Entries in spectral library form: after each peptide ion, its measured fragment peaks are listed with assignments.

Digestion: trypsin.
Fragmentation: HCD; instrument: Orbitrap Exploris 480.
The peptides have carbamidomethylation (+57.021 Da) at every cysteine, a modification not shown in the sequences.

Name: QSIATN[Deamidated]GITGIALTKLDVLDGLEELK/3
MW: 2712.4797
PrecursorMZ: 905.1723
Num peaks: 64
101.071 34 a1
129.102 70 y1-H2O
130.086 21 y1-NH3
136.076 43
147.113 47 y1
171.113 20 internal-GI
174.095 23
175.118 28
185.128 22 internal-IA
188.104 37 a2
197.128 23 internal-IT-H2O
198.088 28 b2-H2O
201.123 27 internal-SI
215.137 23 internal-IT
216.097 86 b2
226.118 31
243.134 23 internal-LE
284.161 23
286.138 25 internal-N[Deamidated]GI
294.143 31
311.169 95 b3-H2O
312.152 100 b3-NH3
325.188 30
329.183 62 b3
382.209 22 b4-H2O
383.194 36 b4-NH3
389.249 23
400.220 37 b4
484.243 33 b5-NH3
518.284 24 y4
598.272 24 b6-H2O
628.328 21
669.285 28
688.388 57 y6
695.394 23
718.294 21
774.418 23
798.903 24
803.403 26 y7
805.471 32
805.970 36
851.482 25
887.447 26 b9
892.505 63
899.163 26 parent-H2O^3
916.490 30 y8
952.495 31
964.542 38 y18^2
988.547 36
1045.563 57
1081.570 39
1107.122 63 y21^2
1130.578 47 y10
1144.641 35
1149.625 21
1157.617 30
1158.151 77
1193.154 58 y23^2
1243.678 51 y11
1244.686 52 y11 13C
1250.192 40
1293.700 24
1371.778 45 y12
1400.686 32
How sure: 0.90